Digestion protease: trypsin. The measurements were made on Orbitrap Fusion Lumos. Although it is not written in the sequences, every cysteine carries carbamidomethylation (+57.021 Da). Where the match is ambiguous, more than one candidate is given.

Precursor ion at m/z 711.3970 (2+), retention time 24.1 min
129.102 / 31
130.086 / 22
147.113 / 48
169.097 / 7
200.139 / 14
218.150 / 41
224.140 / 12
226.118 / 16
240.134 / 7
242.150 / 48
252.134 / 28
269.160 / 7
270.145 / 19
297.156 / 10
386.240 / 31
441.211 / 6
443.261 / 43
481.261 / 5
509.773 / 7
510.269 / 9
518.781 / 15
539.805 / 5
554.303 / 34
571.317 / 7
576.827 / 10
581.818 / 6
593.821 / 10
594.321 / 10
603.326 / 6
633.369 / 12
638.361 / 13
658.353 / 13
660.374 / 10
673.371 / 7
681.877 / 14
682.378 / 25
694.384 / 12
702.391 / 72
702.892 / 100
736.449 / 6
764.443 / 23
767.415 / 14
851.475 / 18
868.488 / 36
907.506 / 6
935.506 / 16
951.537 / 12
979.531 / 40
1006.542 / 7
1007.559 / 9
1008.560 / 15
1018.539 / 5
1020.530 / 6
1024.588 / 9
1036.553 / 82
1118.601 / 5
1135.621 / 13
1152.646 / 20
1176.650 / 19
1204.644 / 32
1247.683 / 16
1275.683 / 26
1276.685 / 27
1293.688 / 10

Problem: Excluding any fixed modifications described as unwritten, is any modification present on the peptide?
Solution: Yes, modified as follows: acetylation on the N-terminus.

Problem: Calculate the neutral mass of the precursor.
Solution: That works out to 1420.779 Da: (m/z − 1.00728) × 2.

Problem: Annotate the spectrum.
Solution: 147.113 (y(1) +K), 218.150 (y(2) +A), 386.240 (y(4) +PA), 443.261 (y(5) +G), 571.317 (y(6) +Q), 658.353 (y(7) +S), 868.488 (y(9) +PL), 1024.588 (y(10) +R), 1152.646 (y(11) +Q), 576.827 (y(11)++), 633.369 (y(12)++ +I), 270.145 (b(2) +(+42.01)-NI), 554.303 (b(4) +QR), 764.443 (b(6) +PL), 851.475 (b(7) +S), 979.531 (b(8) +Q), 1036.553 (b(9) +G), 518.781 (b(9)++), 1204.644 (b(11) +PA), 1275.683 (b(12) +A), 129.102 (y(1)-H2O), 130.086 (y(1)-NH3), 200.139 (y(2)-H2O), 1007.559 (y(10)-NH3), 1135.621 (y(11)-NH3), 252.134 (b(2)-H2O), 481.261 (b(8)-H2O++), 1018.539 (b(9)-H2O), 509.773 (b(9)-H2O++), 510.269 (b(9)-NH3++), 593.821 (b(11)-H2O++), 242.150 (a(2)), 736.449 (a(6)), 951.537 (a(8)), 1008.560 (a(9)), 1176.650 (a(11)), 1247.683 (a(12)), 702.391 (precursor-H2O++), 169.097 (int(PA)), 226.118 (int(GPA)), 240.134 (int(PAA)), 297.156 (int(GPAA)), 594.321 (b(11)-H2O++ isotope), 702.892 (precursor-H2O++ isotope), 1276.685 (b(12) isotope)

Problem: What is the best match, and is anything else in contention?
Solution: (+42.01)-NIQRPLSQGPAAK (prob. 0.85) / something unlisted (prob. 0.15)

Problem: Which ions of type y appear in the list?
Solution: y1, y2, y4, y5, y6, y7, y9, y10, y11 and y12.

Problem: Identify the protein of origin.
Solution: Phosphoenolpyruvate carboxykinase (ATP) (pckA, A0A2D3L7E1), residues 340 to 352.

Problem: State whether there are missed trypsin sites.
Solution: No missed cleavages.